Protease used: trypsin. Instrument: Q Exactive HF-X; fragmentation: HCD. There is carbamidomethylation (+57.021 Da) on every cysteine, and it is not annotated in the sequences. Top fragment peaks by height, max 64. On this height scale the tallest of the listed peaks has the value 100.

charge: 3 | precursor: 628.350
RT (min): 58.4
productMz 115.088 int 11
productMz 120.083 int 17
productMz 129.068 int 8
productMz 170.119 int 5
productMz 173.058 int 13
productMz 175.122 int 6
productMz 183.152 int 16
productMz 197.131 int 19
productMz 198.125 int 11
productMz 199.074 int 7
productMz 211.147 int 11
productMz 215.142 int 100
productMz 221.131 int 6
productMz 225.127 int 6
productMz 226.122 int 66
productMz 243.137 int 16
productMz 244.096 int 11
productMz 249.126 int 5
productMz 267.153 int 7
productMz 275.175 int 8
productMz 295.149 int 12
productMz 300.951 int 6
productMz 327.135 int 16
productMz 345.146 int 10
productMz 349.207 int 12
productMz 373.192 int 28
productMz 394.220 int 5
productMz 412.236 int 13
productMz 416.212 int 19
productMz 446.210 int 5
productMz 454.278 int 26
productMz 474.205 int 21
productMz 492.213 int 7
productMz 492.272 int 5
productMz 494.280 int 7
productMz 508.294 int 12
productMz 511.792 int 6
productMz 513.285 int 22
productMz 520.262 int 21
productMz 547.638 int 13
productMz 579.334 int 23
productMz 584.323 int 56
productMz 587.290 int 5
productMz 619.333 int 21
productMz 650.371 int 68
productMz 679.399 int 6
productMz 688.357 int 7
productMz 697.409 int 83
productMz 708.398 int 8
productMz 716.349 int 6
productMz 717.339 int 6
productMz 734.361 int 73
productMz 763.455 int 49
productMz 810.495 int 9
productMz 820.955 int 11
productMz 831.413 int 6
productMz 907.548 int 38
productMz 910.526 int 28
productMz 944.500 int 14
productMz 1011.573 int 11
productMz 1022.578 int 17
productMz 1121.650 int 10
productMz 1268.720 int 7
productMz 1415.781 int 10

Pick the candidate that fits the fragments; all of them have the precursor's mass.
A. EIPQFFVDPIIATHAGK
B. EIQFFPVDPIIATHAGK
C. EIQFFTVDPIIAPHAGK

It's A: EIPQFFVDPIIATHAGK. Matched b and y ions by option: 17 for A, 14 for B and 4 for C.

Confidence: very high
Assignments: {"Imm-F": 120.083, "int AG": 129.068, "int IP-CO": 183.152, "int PQ-CO": 198.125, "int IP": 211.147, "a2+": 215.142, "b2-H2O+": 225.127, "int PQ": 226.122, "b2+": 243.137, "int FF-CO": 267.153, "y3+": 275.175, "int FF": 295.149, "y7++": 349.207, "int PQF": 373.192, "int FFV": 394.220, "y4+": 412.236, "y9++": 454.278, "y10++": 511.792, "y5+": 513.285, "int PQFF": 520.262, "y15+++": 547.638, "y6+": 584.323, "int PQFFV": 619.333, "y7-H2O+": 679.399, "y7+": 697.409, "y13++": 708.398, "int PQFFVD": 734.361, "y8+": 810.495, "y15++": 820.955, "y9+": 907.548, "y10+": 1022.578, "y11+": 1121.650, "y12+": 1268.720, "y13+": 1415.781}